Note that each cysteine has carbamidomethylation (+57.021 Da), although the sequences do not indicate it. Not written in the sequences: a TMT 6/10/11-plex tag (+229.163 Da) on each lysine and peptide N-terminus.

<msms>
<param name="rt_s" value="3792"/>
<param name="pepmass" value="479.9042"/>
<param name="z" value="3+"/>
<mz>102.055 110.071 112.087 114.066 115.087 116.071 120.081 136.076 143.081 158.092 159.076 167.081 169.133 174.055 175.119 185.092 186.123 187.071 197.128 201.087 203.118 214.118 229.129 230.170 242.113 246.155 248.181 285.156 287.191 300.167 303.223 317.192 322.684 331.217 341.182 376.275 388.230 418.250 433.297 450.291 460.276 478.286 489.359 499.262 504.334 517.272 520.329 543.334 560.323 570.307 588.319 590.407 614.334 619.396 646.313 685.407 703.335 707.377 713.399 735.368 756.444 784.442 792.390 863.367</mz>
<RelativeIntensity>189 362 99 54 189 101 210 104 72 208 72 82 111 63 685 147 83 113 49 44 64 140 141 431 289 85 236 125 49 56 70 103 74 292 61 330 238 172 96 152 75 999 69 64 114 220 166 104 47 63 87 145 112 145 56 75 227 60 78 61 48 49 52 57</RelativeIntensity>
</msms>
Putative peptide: TFPCGEEAAAR
ID confidence: high
Next best: none close
Modifications: only the fixed ones
Formula: C58[13C]4H97N16[15N]O20S
Calculated mass: 1436.6921 Da
Matched intensity: 58%
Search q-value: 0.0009
Protein match: 182 kDa tankyrase-1-binding protein (Tnks1bp1, P58871)
Species: Mus musculus
Measured neutral mass: 1436.691 Da
Order not shown by the fragments: none
Fragment ions:
102.055 → imm(E)
112.087 → imm(R-NH3)
115.087 → int(AA-CO)
120.081 → imm(F)
143.081 → int(AA)
158.092 → y1-NH3
159.076 → int(GE-CO)
175.119 → y1
187.071 → int(GE)
201.087 → int(EA)
214.118 → int(AAA)
229.129 → y2-NH3
230.170 → intact tag
246.155 → y2
300.167 → y3-NH3
303.223 → a1
317.192 → y3
331.217 → b1
388.230 → y4
450.291 → a2
460.276 → b2-H2O
478.286 → b2
499.262 → y5-H2O
517.272 → y5
646.313 → y6
703.335 → y7
707.377 → a4
735.368 → b4
792.390 → b5
863.367 → y8

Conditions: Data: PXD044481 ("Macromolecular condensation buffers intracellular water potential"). The sample was obtained from Mus musculus. Proteins were proteolysed with trypsin. The instrument was Q Exactive, and the fragmentation method was HCD.